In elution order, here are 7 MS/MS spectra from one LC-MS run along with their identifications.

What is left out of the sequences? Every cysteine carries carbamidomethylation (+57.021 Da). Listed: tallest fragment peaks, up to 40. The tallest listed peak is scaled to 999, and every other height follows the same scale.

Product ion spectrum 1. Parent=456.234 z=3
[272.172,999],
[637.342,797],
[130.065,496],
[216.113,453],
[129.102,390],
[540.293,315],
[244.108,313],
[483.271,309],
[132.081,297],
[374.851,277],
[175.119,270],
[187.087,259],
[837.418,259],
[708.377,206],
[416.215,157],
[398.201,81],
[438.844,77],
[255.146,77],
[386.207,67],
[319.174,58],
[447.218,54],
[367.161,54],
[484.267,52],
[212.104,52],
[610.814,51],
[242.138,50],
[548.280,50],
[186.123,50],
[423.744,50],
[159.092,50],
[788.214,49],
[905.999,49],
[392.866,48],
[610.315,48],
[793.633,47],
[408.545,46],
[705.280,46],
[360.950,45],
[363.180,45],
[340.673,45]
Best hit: GWTGKEAPGPNPR - 0.99
Monoisotopic mass: 1365.6789 Da
Cleavages seen: 8 of 12
Protein: MTOR-associated protein MEAK7 (MEAK7, Q6P9B6)
Precursor neutral mass: 1365.680 Da
Order taken from the database: G1-W2, T3-K5, P10-N11
Marked peaks: 175.12 y1; 272.17 y2; 483.27 y4; 242.14 y4++; 540.29 y5; 637.34 y6; 319.17 y6++; 708.38 y7; 837.42 y8; 244.11 b2; 255.15 y2-NH3; 216.11 a2; 186.12 int. GK; 212.10 int. PN; 386.21 int. GKEA; 416.22 int. TGKE; 159.09 imm(W)

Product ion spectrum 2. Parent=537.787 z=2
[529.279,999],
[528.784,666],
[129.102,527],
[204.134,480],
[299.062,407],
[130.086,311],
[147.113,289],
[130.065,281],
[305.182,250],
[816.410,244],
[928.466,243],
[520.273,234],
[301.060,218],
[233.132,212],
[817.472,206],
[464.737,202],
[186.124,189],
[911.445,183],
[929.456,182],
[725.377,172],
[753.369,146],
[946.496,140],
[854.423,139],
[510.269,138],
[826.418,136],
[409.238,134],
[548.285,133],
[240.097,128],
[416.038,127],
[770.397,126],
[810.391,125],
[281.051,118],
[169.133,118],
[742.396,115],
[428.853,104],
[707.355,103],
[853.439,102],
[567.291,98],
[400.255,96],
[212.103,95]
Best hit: QELRGWTGK - 0.99
Monoisotopic mass: 1073.5618 Da
Cleavages seen: 5 of 8
Protein: MTOR-associated protein MEAK7 (MEAK7, Q6P9B6)
Precursor neutral mass: 1073.559 Da
Order taken from the database: Q1-E2, L3-R4, G5-W6
Marked peaks: 147.11 y1; 204.13 y2; 305.18 y3; 548.29 y5; 817.47 y7; 409.24 y7++; 770.40 b6; 928.47 b8; 464.74 b8++; 129.10 y1-H2O; 130.09 y1-NH3; 186.12 y2-H2O; 240.10 b2-H2O; 510.27 b4-NH3; 567.29 b5-NH3; 753.37 b6-NH3; 853.44 b7-H2O; 854.42 b7-NH3; 911.45 b8-NH3; 742.40 a6; 528.78 p-H2O++; 529.28 p-NH3++

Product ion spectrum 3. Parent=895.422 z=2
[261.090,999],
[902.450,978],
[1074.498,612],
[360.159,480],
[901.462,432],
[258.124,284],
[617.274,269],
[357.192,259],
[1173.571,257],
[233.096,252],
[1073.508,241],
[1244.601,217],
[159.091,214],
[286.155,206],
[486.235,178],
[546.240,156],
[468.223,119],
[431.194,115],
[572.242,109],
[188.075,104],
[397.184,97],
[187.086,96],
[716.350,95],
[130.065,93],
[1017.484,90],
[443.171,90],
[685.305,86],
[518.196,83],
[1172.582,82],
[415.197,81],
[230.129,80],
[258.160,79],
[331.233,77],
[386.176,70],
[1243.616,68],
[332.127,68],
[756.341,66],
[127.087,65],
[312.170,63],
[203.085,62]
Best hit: MEVWAVGDPSEEQ(+0.98)LAK - 0.99
Monoisotopic mass: 1788.8240 Da
Cleavages seen: 8 of 15
Protein: MTOR-associated protein MEAK7 (MEAK7, Q6P9B6)
Precursor neutral mass: 1788.829 Da
Order taken from the database: M1-E2, P9-Q13, L14-K16
Marked peaks: 331.23 y3; 902.45 y8; 1017.48 y9; 1074.50 y10; 1173.57 y11; 1244.60 y12; 261.09 b2; 360.16 b3; 546.24 b4; 617.27 b5; 716.35 b6; 233.10 a2; 230.13 int. WA-CO; 258.12 int. WA; 258.16 int. VW-CO; 286.16 int. VW; 357.19 int. VWA; 415.20 int. EVW; 486.24 int. EVWA; 685.31 int. PSEEQ(+0.98)L; 159.09 imm(W)

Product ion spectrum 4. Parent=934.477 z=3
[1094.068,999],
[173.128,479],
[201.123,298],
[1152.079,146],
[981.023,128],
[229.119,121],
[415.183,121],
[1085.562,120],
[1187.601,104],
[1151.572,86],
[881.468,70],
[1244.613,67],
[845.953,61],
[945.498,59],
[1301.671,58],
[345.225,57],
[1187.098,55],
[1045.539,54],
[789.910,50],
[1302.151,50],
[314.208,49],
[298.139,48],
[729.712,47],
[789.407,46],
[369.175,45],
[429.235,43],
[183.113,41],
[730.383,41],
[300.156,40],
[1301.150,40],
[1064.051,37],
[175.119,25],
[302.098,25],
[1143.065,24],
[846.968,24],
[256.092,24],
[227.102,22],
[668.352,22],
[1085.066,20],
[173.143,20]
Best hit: SILDADPEAQALLEISGHSRHSEGLR - 0.99
Monoisotopic mass: 2800.4104 Da
Cleavages seen: 14 of 25
Protein: MTOR-associated protein MEAK7 (MEAK7, Q6P9B6)
Precursor neutral mass: 2800.409 Da
Order taken from the database: S1-I2, L13-E14, I15-E23, G24-L25
Marked peaks: 175.12 y1; 345.23 y3; 668.35 y12++; 789.41 y14++; 845.95 y15++; 881.47 y16++; 945.50 y17++; 981.02 y18++; 1045.54 y19++; 1094.07 y20++; 1151.57 y21++; 1187.10 y22++; 1244.61 y23++; 1301.15 y24++; 201.12 b2; 314.21 b3; 429.24 b4; 1085.07 y20-H2O++; 1085.56 y20-NH3++; 1143.07 y21-NH3++; 183.11 b2-H2O; 173.13 a2; 227.10 int. PE; 229.12 int. LD; 298.14 int. PEA; 300.16 int. LDA; 302.10 int. DAD; 415.18 int. LDAD; 789.91 y14++ isotope; 1152.08 y21++ isotope; 1187.60 y22++ isotope

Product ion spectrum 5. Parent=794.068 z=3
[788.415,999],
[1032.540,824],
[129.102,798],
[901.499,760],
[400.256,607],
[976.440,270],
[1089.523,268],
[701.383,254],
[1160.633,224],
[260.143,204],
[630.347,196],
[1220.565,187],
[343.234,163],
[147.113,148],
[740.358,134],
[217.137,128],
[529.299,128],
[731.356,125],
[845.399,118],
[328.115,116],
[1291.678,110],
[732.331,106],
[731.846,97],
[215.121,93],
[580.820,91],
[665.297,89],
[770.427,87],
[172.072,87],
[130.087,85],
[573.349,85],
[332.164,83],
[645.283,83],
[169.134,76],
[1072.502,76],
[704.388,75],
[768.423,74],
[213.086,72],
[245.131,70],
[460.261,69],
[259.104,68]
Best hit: GNSEEKSLMIMKMISATEGPVK - 0.99
Monoisotopic mass: 2379.1848 Da
Cleavages seen: 16 of 21
Protein: MTOR-associated protein MEAK7 (MEAK7, Q6P9B6)
Precursor neutral mass: 2379.182 Da
Order taken from the database: G1-N2, E4-K6, S7-L8, P20-V21
Marked peaks: 147.11 y1; 343.23 y3; 400.26 y4; 529.30 y5; 630.35 y6; 701.38 y7; 788.42 y8; 901.50 y9; 1032.54 y10; 1160.63 y11; 580.82 y11++; 1291.68 y12; 172.07 b2; 259.10 b3; 645.28 b6; 845.40 b8; 976.44 b9; 1089.52 b10; 1220.57 b11; 740.36 b13++; 129.10 y1-H2O; 130.09 y1-NH3; 1072.50 b10-NH3; 731.85 b13-NH3++; 217.14 int. LM-CO; 245.13 int. LM; 260.14 int. MK; 332.16 int. SLM; 460.26 int. KSLM

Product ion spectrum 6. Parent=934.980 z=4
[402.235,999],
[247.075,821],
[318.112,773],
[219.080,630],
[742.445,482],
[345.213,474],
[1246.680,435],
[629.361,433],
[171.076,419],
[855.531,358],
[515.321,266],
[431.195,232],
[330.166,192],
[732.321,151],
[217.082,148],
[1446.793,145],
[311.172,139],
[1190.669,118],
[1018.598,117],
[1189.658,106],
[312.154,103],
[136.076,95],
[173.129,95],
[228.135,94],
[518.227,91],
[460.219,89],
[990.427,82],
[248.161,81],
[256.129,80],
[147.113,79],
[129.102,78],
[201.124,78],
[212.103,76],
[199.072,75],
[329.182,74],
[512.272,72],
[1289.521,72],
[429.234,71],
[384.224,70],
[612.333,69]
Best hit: DMALSDVTEESEIISELVQTVSLGGNYLLNIGPTK selected as M+1 - 0.90
Monoisotopic mass: 3734.8812 Da
Cleavages seen: 17 of 34
Protein: Tissue alpha-L-fucosidase (FUCA1, P04066)
Precursor neutral mass: 3735.891 Da (M+1 peak)
Order taken from the database: D1-M2, D6-V7, T8-V21, S22-L23, G25-N26
Marked peaks: 147.11 y1; 248.16 y2; 345.21 y3; 402.24 y4; 515.32 y5; 629.36 y6; 742.45 y7; 855.53 y8; 1018.60 y9; 1189.66 y11; 1246.68 y12; 1446.79 y14; 247.08 b2; 318.11 b3; 431.20 b4; 518.23 b5; 732.32 b7; 129.10 y1-H2O; 384.22 y4-H2O; 612.33 y6-NH3; 1289.52 b12-H2O; 219.08 a2; 173.13 int. LS-CO; 199.07 int. ES-H2O; 201.12 int. LS; 217.08 int. ES; 228.14 int. VQ; 256.13 int. GPT; 311.17 int. VQT-H2O; 312.15 int. VTE-H2O; 329.18 int. VQT; 330.17 int. VTE; 429.23 int. SELV; 136.08 imm(Y); 1190.67 y11 isotope

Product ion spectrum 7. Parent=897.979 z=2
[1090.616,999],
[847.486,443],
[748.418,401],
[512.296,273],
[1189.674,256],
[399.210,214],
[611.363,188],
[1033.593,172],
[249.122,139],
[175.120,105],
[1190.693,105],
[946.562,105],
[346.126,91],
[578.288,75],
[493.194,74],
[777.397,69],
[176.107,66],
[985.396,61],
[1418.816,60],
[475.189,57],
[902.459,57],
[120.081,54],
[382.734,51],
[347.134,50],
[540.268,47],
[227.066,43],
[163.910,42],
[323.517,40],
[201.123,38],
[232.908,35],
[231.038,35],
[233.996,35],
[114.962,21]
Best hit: FTEDLVGSVVHVLSHR - 0.99
Monoisotopic mass: 1793.9424 Da
Cleavages seen: 12 of 15
Protein: MTOR-associated protein MEAK7 (MEAK7, Q6P9B6)
Precursor neutral mass: 1793.943 Da
Order taken from the database: F1-T2, E3-D4, S14-H15
Marked peaks: 175.12 y1; 399.21 y3; 512.30 y4; 611.36 y5; 748.42 y6; 847.49 y7; 946.56 y8; 1033.59 y9; 1090.62 y10; 1189.67 y11; 249.12 b2; 493.19 b4; 475.19 b4-H2O; 201.12 int. LS; 346.13 int. TED; 120.08 imm(F)

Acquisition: The sample under study is from Homo sapiens. Cleaved with trypsin. Method used for fragmentation: HCD.